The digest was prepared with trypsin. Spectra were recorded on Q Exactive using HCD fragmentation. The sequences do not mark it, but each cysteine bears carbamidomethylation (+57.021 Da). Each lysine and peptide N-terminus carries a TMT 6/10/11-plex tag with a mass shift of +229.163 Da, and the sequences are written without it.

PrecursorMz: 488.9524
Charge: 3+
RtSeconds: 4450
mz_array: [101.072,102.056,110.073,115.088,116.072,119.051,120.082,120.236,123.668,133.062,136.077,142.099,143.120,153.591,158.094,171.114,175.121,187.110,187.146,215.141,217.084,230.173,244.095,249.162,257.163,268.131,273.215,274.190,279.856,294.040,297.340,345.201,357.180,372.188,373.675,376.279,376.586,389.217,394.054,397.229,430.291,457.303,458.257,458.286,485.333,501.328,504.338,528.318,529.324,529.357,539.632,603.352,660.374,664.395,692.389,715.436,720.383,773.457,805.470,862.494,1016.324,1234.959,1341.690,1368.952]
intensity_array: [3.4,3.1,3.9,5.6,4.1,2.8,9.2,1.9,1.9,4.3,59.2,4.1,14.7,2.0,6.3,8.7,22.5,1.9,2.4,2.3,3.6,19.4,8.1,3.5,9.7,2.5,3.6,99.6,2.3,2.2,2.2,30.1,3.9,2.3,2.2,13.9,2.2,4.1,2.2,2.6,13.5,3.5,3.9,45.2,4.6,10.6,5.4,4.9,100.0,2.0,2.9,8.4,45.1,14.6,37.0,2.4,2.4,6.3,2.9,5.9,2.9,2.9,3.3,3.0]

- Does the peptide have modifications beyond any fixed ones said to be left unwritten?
  No, none.

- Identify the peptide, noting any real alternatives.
  DIAYLGITDVR (prob. 99%)

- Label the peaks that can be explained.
  y1+ +R: 175.121
y2+ +V: 274.190
y3+ +D: 389.217
y5+ +IT: 603.352
y6+ +G: 660.374
y7+ +L: 773.457
b1+ +D: 345.201
b2+ +I: 458.286
b3+ +A: 529.324
b4+ +Y: 692.389
b5+ +L: 805.470
b6+ +G: 862.494
y1-NH3+: 158.094
y2-NH3+: 257.163
y3-NH3+: 372.188
a2+: 430.291
a3+: 501.328
a4+: 664.395
int. LG-CO: 143.120
int. LG: 171.114
int. IT-CO: 187.146
int. IT: 215.141
int. TD: 217.084
imm Y: 136.077
intact tag: 230.173

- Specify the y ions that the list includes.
  y1, y2, y3, y5, y6 and y7.

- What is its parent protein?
  Mannose-binding protein C (Mbl2, P41317, Mus musculus), residues 176 to 186.